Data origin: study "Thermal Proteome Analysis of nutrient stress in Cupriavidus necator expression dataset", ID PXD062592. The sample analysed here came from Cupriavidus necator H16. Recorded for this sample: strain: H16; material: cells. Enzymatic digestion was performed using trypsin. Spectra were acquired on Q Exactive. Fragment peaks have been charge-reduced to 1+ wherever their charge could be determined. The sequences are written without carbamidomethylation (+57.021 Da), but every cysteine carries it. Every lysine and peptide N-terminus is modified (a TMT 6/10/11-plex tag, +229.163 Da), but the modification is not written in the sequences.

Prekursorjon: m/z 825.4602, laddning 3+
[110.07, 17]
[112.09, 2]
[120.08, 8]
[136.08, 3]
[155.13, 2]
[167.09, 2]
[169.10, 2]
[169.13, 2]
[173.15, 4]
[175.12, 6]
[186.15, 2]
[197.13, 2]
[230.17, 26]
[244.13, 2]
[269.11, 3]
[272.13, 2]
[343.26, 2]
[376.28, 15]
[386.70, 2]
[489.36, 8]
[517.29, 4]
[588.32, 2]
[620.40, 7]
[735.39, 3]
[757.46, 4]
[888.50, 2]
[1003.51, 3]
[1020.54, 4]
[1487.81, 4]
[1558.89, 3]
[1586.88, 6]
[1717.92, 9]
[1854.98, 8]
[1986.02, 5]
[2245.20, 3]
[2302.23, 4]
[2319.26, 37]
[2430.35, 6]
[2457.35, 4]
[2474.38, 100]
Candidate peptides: {"TGEAFERPVTLGVMHMLK": "99%"}
PTMs: only the fixed ones | Chemical formula: C105[13C]8H186N26[15N]2O29S2 | Monoisotopic mass: 2473.3591 Da | Precursor error: -0.1 ppm | Backbone bonds with an ion: 10 of 17 | Protein: DNA-directed RNA polymerase subunit beta (rpoB, Q0K606) | Protein's organism: Cupriavidus necator | Order taken from the database: T1-E3, E6-R7, P8-G12
Identified fragments:
* 2474.38 = precursor
* 230.17 = cleaved tag
* 110.07 = Imm-H
* 376.28 = y1
* 1717.92 = b14
* 489.36 = y2
* 120.08 = Imm-F
* 1854.98 = b15
* 620.40 = y3
* 1586.88 = b13
* 1986.02 = b16
* 1020.54 = b7
* 757.46 = y4
* 1487.81 = b12
* 517.29 = b3
* 1003.51 = b7-NH3
* 1558.89 = a13
* 735.39 = b5
* 588.32 = b4
* 888.50 = y5
* 112.09 = Imm-R-NH3